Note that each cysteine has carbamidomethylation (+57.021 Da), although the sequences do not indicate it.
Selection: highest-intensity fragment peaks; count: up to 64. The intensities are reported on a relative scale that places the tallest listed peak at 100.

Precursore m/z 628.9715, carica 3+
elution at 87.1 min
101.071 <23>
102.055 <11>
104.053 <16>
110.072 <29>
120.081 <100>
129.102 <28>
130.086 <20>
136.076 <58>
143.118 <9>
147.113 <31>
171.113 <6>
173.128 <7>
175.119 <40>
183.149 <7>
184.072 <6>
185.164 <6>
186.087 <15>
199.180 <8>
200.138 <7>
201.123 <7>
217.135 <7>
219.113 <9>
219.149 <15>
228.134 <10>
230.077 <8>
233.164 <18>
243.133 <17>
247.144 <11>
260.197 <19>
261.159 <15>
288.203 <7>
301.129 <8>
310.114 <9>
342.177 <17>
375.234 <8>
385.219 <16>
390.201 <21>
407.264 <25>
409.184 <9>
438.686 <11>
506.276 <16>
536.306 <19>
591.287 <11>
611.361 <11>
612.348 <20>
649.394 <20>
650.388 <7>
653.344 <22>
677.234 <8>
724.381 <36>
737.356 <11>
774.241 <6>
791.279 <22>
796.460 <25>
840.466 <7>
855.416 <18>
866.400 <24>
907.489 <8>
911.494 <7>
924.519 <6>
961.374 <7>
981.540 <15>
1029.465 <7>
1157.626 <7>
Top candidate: NDYHM[+15.9949]NLGQFLEFLK
Conf.: 0.99
PTMs: oxidation on M5
Chemical formula: C86H125N21O25S
Precursor error: +2.7 ppm
Intensity explained: 60%
Bond coverage: 11 of 14
Measured neutral mass: 1883.893 Da
Labelled peaks: 101.07 -> immonium Q, 102.06 -> immonium E, 104.05 -> immonium M, 110.07 -> immonium H, 120.08 -> immonium F, 129.10 -> y1-H2O, 130.09 -> y1-NH3, 136.08 -> immonium Y, 143.12 -> int(LG-CO), 147.11 -> y1, 171.11 -> int(LG), 186.09 -> int(GQ), 200.14 -> int(NL-CO), 228.13 -> int(NL), 230.08 -> b2, 233.16 -> int(FL-CO), 243.13 -> int(LE), 260.20 -> y2, 261.16 -> int(FL), 301.13 -> int(YH), 390.20 -> int(FLE), 407.26 -> y3, 536.31 -> y4, 649.39 -> y5, 677.23 -> b5, 791.28 -> b6, 796.46 -> y6, 907.49 -> y7-NH3, 924.52 -> y7, 961.37 -> b8, 981.54 -> y8

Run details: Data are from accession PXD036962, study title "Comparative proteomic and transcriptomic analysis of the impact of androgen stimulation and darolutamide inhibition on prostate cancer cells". Species of origin: Homo sapiens. The proteins were cleaved with trypsin. Instrument = Q Exactive Plus; fragmentation = HCD.